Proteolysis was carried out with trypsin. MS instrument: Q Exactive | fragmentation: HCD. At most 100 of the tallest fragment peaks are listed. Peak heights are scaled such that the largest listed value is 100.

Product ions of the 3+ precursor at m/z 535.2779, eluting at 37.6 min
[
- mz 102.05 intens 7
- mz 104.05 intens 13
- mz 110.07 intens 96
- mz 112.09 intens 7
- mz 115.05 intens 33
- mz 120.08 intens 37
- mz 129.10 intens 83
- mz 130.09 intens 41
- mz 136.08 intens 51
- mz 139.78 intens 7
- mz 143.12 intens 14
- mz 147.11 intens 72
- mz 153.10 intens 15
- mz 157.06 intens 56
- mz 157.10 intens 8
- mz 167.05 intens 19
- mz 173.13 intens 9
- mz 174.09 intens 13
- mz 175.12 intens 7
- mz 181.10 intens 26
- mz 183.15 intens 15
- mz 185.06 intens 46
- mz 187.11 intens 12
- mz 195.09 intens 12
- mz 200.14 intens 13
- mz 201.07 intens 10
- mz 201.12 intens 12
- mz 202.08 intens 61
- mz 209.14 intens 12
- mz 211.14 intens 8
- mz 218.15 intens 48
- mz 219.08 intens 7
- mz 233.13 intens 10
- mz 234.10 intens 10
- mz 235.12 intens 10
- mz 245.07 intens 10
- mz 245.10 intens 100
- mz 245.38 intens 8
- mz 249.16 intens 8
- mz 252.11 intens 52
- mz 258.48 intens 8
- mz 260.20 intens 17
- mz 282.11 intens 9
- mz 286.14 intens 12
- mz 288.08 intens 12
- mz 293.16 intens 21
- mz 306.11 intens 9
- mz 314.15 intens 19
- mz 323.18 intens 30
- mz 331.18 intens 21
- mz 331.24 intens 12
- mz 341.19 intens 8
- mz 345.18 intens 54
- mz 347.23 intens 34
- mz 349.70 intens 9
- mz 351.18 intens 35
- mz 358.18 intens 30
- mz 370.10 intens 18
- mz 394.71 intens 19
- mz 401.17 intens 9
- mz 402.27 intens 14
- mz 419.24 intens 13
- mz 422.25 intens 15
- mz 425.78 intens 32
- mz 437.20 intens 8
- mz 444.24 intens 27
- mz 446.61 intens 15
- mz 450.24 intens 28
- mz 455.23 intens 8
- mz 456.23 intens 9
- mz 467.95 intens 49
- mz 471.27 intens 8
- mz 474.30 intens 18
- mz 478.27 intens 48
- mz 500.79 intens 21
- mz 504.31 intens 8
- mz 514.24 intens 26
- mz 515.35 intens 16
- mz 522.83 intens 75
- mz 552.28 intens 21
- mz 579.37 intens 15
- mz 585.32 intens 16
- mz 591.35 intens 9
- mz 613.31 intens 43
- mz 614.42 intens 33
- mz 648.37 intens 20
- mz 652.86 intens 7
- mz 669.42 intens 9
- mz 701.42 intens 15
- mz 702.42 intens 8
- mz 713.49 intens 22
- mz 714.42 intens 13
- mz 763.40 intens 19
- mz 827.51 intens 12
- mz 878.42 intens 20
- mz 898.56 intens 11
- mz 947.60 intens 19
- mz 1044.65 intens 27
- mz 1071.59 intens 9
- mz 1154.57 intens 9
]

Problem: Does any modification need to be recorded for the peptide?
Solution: No.

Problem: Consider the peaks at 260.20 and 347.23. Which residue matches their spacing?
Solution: The spacing of 87.03 matches serine (S), whose residue mass is 87.03.

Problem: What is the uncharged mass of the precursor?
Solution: It is 1602.812 Da, since (m/z − 1.00728) × 3 gives that value.

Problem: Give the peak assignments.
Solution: y1 +K (147.11); y2 +L (260.20); y3 +S (347.23); y4 +M (478.27); y5 +L (591.35); y6 +G (648.37); y7 +D (763.40); y8 +D (878.42); y10 +YI (1154.57); b2 +VG (157.10); b4 +GH (351.18); b5 +V (450.24); b6 +Y (613.31); y1-NH3 (130.09); a2 (129.10); a4 (323.18); a5 (422.25); a6 (585.32); int(GGH) (252.11); int(DGL) (286.14); int(DDG) (288.08); int(IDDG) (401.17); M immonium (104.05); H immonium (110.07); Y immonium (136.08)

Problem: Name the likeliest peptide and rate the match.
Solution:
  VGGHVYIDDGLMSLK, 99%
Likely co-fragmented peptide: SNPM[Oxidation]LPPHVVLAIAK (3+, m/z 534.97): b2 (202.08); y2 (218.15); y3 (331.24); y4 (402.27); y5 (515.35); y6 (614.42); y7 (713.49); y9 (947.60)